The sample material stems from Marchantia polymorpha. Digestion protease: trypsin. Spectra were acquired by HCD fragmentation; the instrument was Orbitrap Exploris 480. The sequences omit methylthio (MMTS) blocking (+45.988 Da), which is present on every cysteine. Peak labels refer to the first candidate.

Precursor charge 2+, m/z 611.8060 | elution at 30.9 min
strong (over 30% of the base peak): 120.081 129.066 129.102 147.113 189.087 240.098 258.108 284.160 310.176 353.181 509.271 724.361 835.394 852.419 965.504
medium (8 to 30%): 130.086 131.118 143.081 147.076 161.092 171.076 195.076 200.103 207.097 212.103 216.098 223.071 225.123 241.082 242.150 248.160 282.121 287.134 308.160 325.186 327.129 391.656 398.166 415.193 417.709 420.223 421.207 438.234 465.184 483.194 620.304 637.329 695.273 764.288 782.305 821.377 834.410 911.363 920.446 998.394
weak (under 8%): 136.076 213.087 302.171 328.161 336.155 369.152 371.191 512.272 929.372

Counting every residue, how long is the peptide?
10 residues long.

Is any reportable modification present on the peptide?
No, there is none to report.

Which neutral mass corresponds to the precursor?
By the relation M = (m/z − 1.00728) × 2, M is 1221.597 Da.

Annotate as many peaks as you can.
147.113,y1 +K
310.176,y2 +Y
438.234,y3 +Q
509.271,y4 +A
637.329,y5 +Q
724.361,y6 +S
852.419,y7 +Q
965.504,y8 +L
258.108,b2 +EQ
371.191,b3 +L
129.102,y1-H2O
130.086,y1-NH3
420.223,y3-H2O
421.207,y3-NH3
620.304,y5-NH3
834.410,y7-H2O
835.394,y7-NH3
417.709,y7-H2O 2+
240.098,b2-H2O
241.082,b2-NH3
353.181,b3-H2O
200.103,internal-QA
216.098,internal-QS
242.150,internal-QL
287.134,internal-SQA
328.161,internal-QAQ
415.193,internal-QSQA
136.076,immonium Y

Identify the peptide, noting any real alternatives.
EQLQSQAQYK, probability 0.99